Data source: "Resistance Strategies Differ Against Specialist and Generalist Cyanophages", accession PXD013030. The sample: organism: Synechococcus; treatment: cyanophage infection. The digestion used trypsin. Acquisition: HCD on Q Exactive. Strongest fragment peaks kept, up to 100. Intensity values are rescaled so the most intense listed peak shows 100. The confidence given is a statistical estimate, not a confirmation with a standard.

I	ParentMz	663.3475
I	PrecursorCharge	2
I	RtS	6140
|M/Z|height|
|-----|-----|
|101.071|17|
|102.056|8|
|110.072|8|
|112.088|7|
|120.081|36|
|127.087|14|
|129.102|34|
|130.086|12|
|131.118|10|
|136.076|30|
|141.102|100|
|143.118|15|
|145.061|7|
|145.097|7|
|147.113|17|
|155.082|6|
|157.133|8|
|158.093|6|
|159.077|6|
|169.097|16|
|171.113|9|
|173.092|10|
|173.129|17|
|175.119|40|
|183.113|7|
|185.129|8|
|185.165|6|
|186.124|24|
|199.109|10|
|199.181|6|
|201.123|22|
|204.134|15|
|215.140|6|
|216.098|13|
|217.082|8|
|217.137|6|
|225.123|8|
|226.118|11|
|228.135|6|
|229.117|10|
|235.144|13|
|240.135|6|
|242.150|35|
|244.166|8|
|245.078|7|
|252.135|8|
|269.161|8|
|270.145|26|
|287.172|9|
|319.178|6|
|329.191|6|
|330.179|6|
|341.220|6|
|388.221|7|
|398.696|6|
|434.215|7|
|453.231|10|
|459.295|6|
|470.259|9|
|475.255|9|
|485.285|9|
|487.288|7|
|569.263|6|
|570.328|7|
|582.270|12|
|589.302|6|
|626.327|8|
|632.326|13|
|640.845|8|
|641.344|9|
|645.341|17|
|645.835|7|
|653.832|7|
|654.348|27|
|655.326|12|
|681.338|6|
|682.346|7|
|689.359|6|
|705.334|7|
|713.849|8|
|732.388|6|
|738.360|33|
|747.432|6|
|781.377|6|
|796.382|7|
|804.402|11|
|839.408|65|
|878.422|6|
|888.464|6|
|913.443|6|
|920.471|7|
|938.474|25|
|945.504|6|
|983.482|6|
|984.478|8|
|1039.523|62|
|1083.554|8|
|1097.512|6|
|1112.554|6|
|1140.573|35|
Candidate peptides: {"[Carbamidomethyl]-KTTVTGVEMFR": 0.85, "K[Carbamidomethyl]TTVTGVEMFR": 0.05}
Molecular formula: C57H96N16O18S
Bond coverage: 9 of 10
Precursor neutral mass: 1324.680 Da
Residues whose order the peaks leave open: M9-F10
Ions assigned, assuming the first: 839.408 y7+, 1039.523 y9+, 175.119 y1+, 120.081 immonium F, 1140.573 y10+, 738.360 y6+, 654.348 precursor-H2O++, 270.145 b2-NH3+, 938.474 y8+, 186.124 b1+, 582.270 y4+, 453.231 y3+, 287.172 b2+, 470.259 b4-NH3+, 269.161 b2-H2O+, 102.056 immonium E, 388.221 b3+, 487.288 b4+, 920.471 y8-H2O+, 112.088 immonium R-NH3, 570.328 b5-H2O+, 158.093 y1-NH3+, 459.295 a4+, 681.338 y5+